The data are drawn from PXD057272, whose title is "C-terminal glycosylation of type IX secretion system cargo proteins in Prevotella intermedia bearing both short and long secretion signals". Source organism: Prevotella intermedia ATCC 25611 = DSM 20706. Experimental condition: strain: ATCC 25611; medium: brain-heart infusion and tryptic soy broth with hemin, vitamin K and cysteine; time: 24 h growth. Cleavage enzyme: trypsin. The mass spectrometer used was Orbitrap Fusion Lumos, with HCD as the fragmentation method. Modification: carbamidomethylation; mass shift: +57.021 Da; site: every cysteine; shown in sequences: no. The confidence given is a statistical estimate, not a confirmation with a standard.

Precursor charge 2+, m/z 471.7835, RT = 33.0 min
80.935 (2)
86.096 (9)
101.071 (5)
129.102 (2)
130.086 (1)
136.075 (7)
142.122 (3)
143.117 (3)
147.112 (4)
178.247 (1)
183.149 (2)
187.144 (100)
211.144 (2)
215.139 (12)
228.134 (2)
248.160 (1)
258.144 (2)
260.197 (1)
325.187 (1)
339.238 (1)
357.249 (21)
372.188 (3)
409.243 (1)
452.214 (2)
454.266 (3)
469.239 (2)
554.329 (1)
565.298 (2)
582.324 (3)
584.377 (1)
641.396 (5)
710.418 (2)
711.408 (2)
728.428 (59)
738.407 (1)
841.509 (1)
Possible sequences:
1. TISGINPLK (0.99)
Modified residues: none; Elemental formula: C42H75N11O13; Precursor mass error: -2.3 ppm; Share of listed intensity explained: 87%; Cleavages seen: 7 of 8; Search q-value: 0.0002; Observed mass: 941.552 Da; Order not fixed by the main ion series: I5-N6
Fragment ions: 187.144 (a2); 728.428 (y7); 357.249 (y3); 215.139 (b2); 86.096 (L/I immonium); 641.396 (y6); 147.112 (y1); 454.266 (b5-H2O); 372.188 (internal SGIN); 129.102 (y1-H2O); 211.144 (internal PL); 228.134 (internal IN); 258.144 (internal ISG); 183.149 (internal PL-CO); 711.408 (y7-NH3); 710.418 (y7-H2O); 584.377 (y5); 339.238 (y3-H2O); 325.187 (internal INP); 130.086 (y1-NH3); 841.509 (y8); 260.197 (y2)